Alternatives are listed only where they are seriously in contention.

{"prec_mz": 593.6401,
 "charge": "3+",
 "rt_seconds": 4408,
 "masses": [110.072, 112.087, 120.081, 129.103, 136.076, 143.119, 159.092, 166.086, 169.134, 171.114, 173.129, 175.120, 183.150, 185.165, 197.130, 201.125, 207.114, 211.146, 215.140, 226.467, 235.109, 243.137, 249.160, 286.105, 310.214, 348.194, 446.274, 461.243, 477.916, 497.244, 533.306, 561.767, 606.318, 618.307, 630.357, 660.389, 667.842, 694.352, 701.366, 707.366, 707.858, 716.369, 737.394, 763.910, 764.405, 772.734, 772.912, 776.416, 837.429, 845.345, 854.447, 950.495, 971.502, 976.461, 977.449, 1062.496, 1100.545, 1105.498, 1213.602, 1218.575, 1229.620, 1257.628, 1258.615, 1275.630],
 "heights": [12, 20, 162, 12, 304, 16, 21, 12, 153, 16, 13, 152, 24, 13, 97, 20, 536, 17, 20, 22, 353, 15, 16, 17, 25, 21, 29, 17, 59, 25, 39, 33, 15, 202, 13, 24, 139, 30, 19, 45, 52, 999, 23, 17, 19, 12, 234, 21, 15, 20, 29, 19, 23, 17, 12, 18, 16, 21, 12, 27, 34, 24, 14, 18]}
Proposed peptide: AYLPVIESFGFSGTLR and a sodium ion in place of a proton (+21.982 Da), position not fixed by the fragments [good]
Observed mass: 1777.898 Da
Annotated peaks: 112.087 -> R-17 immonium, 120.081 -> F immonium, 136.076 -> Y immonium, 169.134 -> internal PV-28, 175.120 -> y1, 183.150 -> internal LP-28, 197.130 -> internal PV, 207.114 -> a2, 211.146 -> internal LP, 215.140 -> internal TL, 235.109 -> b2, 310.214 -> internal LPV, 348.194 -> b3, 446.274 -> y4, 461.243 -> internal PVIE(na), 477.916 -> y13^3, 533.306 -> y5, 561.767 -> y10^2, 618.307 -> y11^2, 667.842 -> y12^2, 707.366 -> y13-18^2, 707.858 -> y13-17^2, 716.369 -> y13^2, 737.394 -> y7, 763.910 -> y14-18^2, 764.405 -> y14-17^2, 772.912 -> y14^2, 854.447 -> y15^2, 971.502 -> y9, 1105.498 -> y10-17, 1218.575 -> y11-17

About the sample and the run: Digestion was done with trypsin. Fragmentation was done with HCD.